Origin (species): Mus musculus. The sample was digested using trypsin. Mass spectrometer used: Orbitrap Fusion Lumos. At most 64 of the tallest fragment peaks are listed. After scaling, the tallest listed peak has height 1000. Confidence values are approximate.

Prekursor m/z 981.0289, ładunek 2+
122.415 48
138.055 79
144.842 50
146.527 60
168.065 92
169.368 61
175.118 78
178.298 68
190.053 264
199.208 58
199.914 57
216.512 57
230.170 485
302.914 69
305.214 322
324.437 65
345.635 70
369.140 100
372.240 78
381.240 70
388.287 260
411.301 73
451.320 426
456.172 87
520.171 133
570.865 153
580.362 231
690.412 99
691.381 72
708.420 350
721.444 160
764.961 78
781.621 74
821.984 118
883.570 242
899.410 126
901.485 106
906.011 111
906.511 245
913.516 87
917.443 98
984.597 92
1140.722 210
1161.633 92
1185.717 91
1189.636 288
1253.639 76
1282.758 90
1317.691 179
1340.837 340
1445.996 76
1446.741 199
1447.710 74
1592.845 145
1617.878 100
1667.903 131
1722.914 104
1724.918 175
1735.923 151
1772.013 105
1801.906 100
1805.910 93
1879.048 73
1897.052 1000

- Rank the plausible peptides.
  [Acetyl]-M[Oxidation]ENSTSLK[TMTpro]QEK[TMTpro]
Estimated probability: 99%
Runners-up: none

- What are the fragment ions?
  190.053  b1
305.214  tag ion
369.140  b3-CH4SO
451.320  y1
456.172  b4-CH4SO
520.171  b4
580.362  y2
690.412  y3-H2O
708.420  y3
721.444  y7²⁺
764.961  y8²⁺
821.984  y9²⁺
1140.722  y4
1189.636  b8-CH4SO
1253.639  b8
1317.691  b9-CH4SO
1340.837  y6
1446.741  b10-CH4SO
1772.013  y10

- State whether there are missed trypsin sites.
  No cut occurred after K8, so the count is 1.

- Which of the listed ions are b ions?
  b1, b4 and b8.

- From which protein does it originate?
  Radial spoke head protein 4 homolog A (Rsph4a, Q8BYM7), residues 1 to 11.

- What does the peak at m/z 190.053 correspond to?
  m/z 190.053, ion b1, the first residue (M), charge 1+.